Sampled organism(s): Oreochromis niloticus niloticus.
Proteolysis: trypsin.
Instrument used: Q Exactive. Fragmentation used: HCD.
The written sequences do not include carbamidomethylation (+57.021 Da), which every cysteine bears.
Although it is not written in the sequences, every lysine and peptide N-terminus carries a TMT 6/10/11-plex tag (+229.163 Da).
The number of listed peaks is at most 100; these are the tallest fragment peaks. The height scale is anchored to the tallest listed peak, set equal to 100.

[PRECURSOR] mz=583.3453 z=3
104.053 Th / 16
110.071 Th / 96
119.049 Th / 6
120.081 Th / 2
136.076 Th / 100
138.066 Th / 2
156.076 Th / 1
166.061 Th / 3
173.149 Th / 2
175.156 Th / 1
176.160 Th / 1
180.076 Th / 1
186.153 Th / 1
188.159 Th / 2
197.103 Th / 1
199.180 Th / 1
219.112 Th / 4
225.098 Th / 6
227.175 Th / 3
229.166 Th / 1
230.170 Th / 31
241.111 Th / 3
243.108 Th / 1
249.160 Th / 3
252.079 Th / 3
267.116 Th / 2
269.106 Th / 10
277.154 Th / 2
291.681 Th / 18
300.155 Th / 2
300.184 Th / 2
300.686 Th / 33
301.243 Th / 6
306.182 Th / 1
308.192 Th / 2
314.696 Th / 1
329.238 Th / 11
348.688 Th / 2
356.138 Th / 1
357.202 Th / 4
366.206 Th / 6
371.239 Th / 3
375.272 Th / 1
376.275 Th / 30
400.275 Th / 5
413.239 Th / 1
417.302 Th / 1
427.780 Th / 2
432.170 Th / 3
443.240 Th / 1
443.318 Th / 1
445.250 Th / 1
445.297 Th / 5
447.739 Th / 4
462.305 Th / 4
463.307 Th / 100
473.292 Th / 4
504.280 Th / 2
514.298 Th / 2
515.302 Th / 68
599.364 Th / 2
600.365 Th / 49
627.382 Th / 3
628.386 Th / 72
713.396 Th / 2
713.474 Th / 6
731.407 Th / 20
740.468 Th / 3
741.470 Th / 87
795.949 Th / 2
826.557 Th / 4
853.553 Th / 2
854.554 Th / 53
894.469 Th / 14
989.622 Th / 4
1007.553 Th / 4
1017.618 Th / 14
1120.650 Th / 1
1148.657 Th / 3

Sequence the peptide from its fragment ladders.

With a charge of 3+, the precursor at m/z 583.3453 amounts to 1747.014 Da as a neutral molecule.

Beginning at water plus a proton (19.018), read the y ions from the C-terminus:
y1 376.275: +357.257 = K(+229.16)
y2 463.307: +87.032 = S
y3 600.365: +137.058 = H
y4 731.407: +131.042 = M
y5 894.469: +163.062 = Y
y6 1007.553: +113.084 = L/I
Delta (MH+ - last y): 740.47 = a gap (residues unknown)

For the b series, read from the N-terminus and start from a proton (1.007):
b1 329.238: +328.231 = V with the terminal +229.16
b2 400.275: +71.037 = A
b3 515.302: +115.027 = D
b4 628.386: +113.084 = L/I
b5 741.470: +113.084 = L/I
b6 854.554: +113.084 = L/I
b7 1017.618: +163.064 = Y
b8 1148.657: +131.039 = M
MH+ - H2O - last b ion: 581.35 = a gap (residues unknown)

Match: VADLLLYMHSK, calculated mass 1747.011 Da. Telling L from I takes more than these masses.

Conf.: near certain
Peak assignments: 104.053 imm M; 110.071 imm H; 136.076 imm Y; 197.103 internal HS-28; 199.180 internal LL-28; 225.098 internal HS; 227.175 internal LL; 230.170 tag ion; 241.111 internal MH-28; 249.160 internal LY-28; 269.106 internal MH; 277.154 internal LY; 291.681 y(3)-18^2; 300.155 internal ADL; 300.686 y(3)^2; 301.243 a(1); 329.238 b(1); 356.138 internal MHS; 357.202 y(4)-18^2; 366.206 y(4)^2; 376.275 y(1); 400.275 b(2); 413.239 internal ADLL; 432.170 internal YMH; 445.297 y(2)-18; 447.739 y(5)^2; 463.307 y(2); 504.280 y(6)^2; 515.302 b(3); 600.365 y(3); 628.386 b(4); 713.396 y(4)-18; 713.474 a(5); 731.407 y(4); 741.470 b(5); 826.557 a(6); 854.554 b(6); 894.469 y(5); 989.622 a(7); 1007.553 y(6); 1017.618 b(7); 1148.657 b(8)